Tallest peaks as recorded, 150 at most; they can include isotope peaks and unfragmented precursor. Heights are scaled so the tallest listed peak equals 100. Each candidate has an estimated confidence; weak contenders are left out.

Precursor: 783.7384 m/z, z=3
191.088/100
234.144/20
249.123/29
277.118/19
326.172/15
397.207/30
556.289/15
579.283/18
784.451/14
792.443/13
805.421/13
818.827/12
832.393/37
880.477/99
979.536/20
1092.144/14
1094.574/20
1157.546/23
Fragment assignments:
234.144 y(2)
249.123 a(2)
277.118 b(2)
326.172 int. PLD
397.207 y(3)
579.283 b(10)^2
832.393 b(7)
880.477 y(8)
979.536 y(9)
1157.546 b(10)
Sequence: FEDGNRLPLDVNVGDVVLYSK (fairly confident)
Formula: C105H165N27O34; Error: -3.3 ppm; Backbone bonds with an ion: 7 of 20; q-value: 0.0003; Protein match: Co-chaperonin GroES (groS1, A0ABY3Z3U8); Position in protein: 55-75; Taxon: Streptomyces rimosus; Order taken from the database: F1-E2, D3-L7, P8-D10, V11-N12, G14-L18, S20-K21

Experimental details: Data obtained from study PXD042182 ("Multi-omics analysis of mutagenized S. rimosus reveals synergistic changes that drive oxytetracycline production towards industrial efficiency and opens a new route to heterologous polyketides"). Source species: Streptomyces rimosus subsp. rimosus. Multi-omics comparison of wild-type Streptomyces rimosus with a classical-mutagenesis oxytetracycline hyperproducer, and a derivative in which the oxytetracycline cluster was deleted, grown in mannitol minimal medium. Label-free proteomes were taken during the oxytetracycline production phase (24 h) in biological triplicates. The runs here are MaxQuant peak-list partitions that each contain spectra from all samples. Sample conditions: material: cells. Enzymatic digestion was performed using trypsin. Data acquired on Q Exactive HF. Fragments with a clear isotope pattern were recalculated as singly charged ions.